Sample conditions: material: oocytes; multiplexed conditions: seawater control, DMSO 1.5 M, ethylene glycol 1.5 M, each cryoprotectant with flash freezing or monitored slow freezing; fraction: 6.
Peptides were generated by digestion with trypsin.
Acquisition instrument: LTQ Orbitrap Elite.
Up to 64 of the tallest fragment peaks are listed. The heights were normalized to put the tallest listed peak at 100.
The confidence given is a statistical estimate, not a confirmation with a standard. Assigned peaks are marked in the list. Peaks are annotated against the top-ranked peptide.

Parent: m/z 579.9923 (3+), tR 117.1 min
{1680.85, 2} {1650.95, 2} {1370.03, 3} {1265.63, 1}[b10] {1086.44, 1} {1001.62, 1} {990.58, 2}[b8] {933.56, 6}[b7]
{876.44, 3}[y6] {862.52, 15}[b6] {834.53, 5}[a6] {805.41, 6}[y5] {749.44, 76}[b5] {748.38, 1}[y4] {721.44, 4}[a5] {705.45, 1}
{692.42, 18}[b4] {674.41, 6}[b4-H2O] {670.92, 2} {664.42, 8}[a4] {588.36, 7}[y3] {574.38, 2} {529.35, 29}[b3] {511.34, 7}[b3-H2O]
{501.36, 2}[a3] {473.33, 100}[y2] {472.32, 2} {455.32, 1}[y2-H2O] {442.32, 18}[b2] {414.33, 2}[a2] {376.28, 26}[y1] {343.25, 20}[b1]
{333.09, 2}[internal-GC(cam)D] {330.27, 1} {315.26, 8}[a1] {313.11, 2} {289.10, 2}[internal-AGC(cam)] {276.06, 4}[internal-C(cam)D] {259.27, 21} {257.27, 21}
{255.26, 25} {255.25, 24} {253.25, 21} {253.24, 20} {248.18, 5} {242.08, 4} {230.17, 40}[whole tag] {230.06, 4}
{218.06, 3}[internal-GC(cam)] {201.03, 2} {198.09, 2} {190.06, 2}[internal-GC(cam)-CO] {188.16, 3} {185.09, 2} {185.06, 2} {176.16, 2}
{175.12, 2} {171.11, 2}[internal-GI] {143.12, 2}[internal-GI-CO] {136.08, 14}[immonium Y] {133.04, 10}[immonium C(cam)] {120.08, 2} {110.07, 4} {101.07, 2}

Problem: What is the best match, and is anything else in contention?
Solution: (tmt)-LVSYGIAGC(cam)DPK(tmt)
Estimated confidence: 99%

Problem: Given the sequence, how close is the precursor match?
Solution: Compared with the calculated m/z (579.9918), the error amounts to +0.8 ppm.

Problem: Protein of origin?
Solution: Acetyl-CoA acyltransferase 2 (MGAL_10B023465, A0A8B6C5G7), residues 282 to 293; it is shared, with other genes numbering 1.